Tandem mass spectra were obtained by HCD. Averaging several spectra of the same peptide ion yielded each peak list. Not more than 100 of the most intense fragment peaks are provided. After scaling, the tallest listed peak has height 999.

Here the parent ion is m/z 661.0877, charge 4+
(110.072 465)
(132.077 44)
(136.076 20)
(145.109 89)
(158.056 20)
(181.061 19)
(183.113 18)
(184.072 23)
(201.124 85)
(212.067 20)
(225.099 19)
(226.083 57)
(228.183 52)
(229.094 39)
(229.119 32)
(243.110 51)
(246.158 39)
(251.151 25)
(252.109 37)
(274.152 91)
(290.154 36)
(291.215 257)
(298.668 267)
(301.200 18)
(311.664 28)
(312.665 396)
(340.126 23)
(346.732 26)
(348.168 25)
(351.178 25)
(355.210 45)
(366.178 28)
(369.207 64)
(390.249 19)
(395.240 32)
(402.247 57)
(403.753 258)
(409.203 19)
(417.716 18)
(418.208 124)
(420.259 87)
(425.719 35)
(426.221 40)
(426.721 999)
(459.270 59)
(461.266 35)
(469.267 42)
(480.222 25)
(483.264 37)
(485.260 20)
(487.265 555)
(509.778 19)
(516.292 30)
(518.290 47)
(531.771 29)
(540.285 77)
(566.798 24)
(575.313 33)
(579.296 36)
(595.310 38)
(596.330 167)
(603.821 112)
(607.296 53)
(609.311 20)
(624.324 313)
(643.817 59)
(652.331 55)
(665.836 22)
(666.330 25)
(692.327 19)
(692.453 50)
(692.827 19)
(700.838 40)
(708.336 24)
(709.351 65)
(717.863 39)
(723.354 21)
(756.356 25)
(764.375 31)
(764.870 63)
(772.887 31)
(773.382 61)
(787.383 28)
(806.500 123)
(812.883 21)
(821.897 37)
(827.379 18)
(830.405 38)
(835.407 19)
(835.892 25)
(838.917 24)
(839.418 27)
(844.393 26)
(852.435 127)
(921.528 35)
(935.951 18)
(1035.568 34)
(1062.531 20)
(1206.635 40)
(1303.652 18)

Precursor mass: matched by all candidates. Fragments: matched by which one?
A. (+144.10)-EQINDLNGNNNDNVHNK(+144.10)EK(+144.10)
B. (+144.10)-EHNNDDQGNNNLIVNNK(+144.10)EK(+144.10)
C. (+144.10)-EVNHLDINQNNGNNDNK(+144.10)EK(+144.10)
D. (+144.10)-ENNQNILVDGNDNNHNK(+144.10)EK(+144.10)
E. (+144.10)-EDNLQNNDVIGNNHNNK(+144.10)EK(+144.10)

C, i.e. (+144.10)-EVNHLDINQNNGNNDNK(+144.10)EK(+144.10).

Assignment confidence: firm, 99%
Assigned peaks: 426.721 is b(6)^2+, 487.265 is b(3), 110.072 is imm H, 312.665 is b(4)^2+, 624.324 is b(4), 403.753 is y(4)^2+, 291.215 is y(1), 596.330 is a(4), 852.435 is b(6), 418.208 is b(6)-NH3^2+, 806.500 is y(4), 603.821 is y(8)^2+, 274.152 is b(1), 145.109 is tag ion, 420.259 is y(2), 201.124 is LD-CO internal, 540.285 is b(8)^2+, 709.351 is b(11)-H2O^2+, 369.207 is b(5)^2+, 773.382 is y(11)-NH3^2+, 459.270 is a(3), 402.247 is y(2)-H2O, 652.331 is b(10)-H2O^2+, 607.296 is b(4)-NH3, 243.110 is NQ internal, 692.453 is y(3), 518.290 is y(6)^2+, 355.210 is b(2)-H2O, 1206.635 is y(8), 717.863 is y(10)^2+, 246.158 is a(1), 229.094 is NN internal, 830.405 is y(12)-NH3^2+, 595.310 is b(9)-H2O^2+, 483.264 is b(7)^2+, 252.109 is NH internal, 461.266 is y(5)^2+, 921.528 is y(5), 1035.568 is y(6), 575.313 is y(7)^2+, 395.240 is y(4)-NH3^2+, 229.119 is LD internal, 772.887 is y(11)-H2O^2+, 516.292 is NK(+144.10)E internal, 531.771 is b(8)-NH3^2+, 366.178 is HLD internal, 839.418 is y(12)^2+ M+1, 346.732 is y(3)^2+, 251.151 is HL internal, 351.178 is VNH internal, 480.222 is NHLD internal, 566.798 is y(7)-NH3^2+, 838.917 is y(12)^2+, 1062.531 is b(8)-NH3, 509.778 is y(6)-NH3^2+, 835.407 is b(6)-NH3, 417.716 is b(6)-H2O^2+, 1303.652 is b(10)-H2O